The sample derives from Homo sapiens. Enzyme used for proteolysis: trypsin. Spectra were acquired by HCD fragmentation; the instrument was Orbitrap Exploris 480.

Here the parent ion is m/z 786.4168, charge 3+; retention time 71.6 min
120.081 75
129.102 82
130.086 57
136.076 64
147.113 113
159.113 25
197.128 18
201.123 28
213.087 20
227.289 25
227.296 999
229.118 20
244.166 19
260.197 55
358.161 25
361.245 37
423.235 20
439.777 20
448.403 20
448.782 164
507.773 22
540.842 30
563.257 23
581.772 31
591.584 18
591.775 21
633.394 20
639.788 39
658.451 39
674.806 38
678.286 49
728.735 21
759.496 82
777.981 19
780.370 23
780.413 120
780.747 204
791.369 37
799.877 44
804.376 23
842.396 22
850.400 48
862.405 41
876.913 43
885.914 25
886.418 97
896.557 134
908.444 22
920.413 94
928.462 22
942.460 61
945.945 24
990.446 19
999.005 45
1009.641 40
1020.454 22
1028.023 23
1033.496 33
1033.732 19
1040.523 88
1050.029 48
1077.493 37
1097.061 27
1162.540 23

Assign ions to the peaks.
y1-H2O 129.102, y1-NH3 130.086, Y immonium 136.076, y1 147.113, DL-CO internal 201.123, DL internal 229.118, y2 260.197, EDL internal 358.161, y3 361.245, AIHT internal 423.235, y8-H2O²⁺ 439.777, y8²⁺ 448.782, y10²⁺ 540.842, b4 563.257, b9²⁺ 581.772, y6 658.451, b11²⁺ 674.806, b5 678.286, y7 759.496, p-H2O³⁺ 780.413, p-NH3³⁺ 780.747, b6 791.369, b13²⁺ 799.877, b14²⁺ 850.400, b15-H2O²⁺ 876.913, b15²⁺ 885.914, y8 896.557, b7 920.413, b16²⁺ 942.460, b17²⁺ 999.005, y9 1009.641, b8 1033.496, b18-H2O²⁺ 1040.523, b19-H2O²⁺ 1097.061, b9 1162.540

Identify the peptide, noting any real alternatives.
RYNEDLELEDAIHTAILTLK (secure, 99%)

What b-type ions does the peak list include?
b4, b5, b6, b7, b8, b9, b11, b13, b14, b15, b16 and b17.